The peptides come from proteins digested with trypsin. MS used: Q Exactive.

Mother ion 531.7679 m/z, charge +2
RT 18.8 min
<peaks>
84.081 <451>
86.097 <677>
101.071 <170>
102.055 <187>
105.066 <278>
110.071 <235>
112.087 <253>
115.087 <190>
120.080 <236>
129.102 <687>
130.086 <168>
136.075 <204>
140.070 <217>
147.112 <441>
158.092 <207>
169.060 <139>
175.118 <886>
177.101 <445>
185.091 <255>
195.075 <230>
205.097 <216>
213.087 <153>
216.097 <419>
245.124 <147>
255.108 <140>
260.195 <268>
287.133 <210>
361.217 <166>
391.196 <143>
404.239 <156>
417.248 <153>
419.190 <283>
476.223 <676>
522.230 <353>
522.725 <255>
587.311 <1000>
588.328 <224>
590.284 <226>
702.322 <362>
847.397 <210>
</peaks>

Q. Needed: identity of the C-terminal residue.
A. It is arginine (R).

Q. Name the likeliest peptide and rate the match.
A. GFRDPEVSR [98%]

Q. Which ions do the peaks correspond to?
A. E immonium = 102.055, R-NH3 immonium = 112.087, F immonium = 120.080, y_1-NH3 = 158.092, y_1 = 175.118, a_2 = 177.101, b_2 = 205.097, y_2-NH3 = 245.124, y_3 = 361.217, b_4 = 476.223, y_5 = 587.311, b_6 = 702.322

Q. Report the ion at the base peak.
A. mz=587.311; ion=y_5; description=the last 5 residues (PEVSR), charge 1+

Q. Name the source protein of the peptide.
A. Bifunctional uridylyltransferase/uridylyl-removing enzyme (glnD, A0A0K2GAR8), residues 404 to 412.

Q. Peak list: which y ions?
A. y1, y3 and y5.

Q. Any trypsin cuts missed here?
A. Missed after R3; count 1.